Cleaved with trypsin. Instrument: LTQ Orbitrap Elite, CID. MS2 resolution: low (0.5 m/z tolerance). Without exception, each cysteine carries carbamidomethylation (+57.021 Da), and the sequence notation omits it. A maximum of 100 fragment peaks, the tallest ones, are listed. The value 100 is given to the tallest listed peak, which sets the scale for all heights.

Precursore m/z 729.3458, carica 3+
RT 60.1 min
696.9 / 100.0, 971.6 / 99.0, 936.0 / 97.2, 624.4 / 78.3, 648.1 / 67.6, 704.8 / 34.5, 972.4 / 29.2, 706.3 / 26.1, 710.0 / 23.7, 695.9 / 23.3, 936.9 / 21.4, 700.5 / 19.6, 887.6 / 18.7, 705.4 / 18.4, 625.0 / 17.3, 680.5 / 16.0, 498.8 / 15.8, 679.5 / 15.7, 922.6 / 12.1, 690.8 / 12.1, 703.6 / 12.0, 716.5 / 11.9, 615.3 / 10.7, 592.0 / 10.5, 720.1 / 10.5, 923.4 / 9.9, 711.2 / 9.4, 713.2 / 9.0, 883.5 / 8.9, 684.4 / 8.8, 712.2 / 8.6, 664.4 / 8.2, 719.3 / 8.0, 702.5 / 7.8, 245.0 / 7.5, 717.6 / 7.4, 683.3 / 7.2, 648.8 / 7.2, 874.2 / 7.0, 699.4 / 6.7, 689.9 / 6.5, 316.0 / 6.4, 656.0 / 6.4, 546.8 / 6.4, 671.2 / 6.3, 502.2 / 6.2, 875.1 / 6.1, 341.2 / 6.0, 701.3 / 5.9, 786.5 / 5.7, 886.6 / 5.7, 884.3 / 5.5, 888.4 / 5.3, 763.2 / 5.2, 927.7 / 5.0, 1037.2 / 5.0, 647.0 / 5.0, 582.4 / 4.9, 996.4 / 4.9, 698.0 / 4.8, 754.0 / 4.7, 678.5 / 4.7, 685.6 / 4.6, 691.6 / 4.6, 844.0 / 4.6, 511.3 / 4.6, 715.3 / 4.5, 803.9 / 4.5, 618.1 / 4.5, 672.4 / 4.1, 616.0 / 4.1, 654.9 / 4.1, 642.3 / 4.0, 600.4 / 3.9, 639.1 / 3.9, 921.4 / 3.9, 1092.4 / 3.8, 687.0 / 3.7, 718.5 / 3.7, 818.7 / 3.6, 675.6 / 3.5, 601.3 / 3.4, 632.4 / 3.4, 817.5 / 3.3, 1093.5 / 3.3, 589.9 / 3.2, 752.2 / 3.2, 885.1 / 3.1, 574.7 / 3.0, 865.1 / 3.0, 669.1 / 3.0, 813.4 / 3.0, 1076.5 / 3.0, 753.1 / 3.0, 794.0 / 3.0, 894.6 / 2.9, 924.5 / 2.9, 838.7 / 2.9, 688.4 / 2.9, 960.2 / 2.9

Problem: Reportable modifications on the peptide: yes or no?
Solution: Yes, it carries phosphorylation on S10.

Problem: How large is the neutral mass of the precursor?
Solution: Applying (m/z − 1.00728) × 3 yields 2185.016 Da.

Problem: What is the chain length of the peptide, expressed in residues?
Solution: Length: 20 residues.

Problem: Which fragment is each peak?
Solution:
341.2  y3
511.3  y5
683.3  y7
996.4  y10
498.8  y10^2+
887.6  y16^2+
936.0  y17^2+
624.4  y17^3+
648.1  y18^3+
245.0  b2
922.6  y18-H3PO4^2+
546.8  b10-H3PO4^2+
703.6  b13-H3PO4^2+
592.0  y16^3+ or y17-H3PO4^3+
971.6  y18^2+ or b19-H3PO4^2+
696.9  precursor-H3PO4^3+

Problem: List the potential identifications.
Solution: IMAPPERDLS[Phospho]PSEGDVAPPK - 98%

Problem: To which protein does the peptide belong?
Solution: Capping protein inhibiting regulator of actin like (Cracdl, E9Q3M9), residues 603 to 622.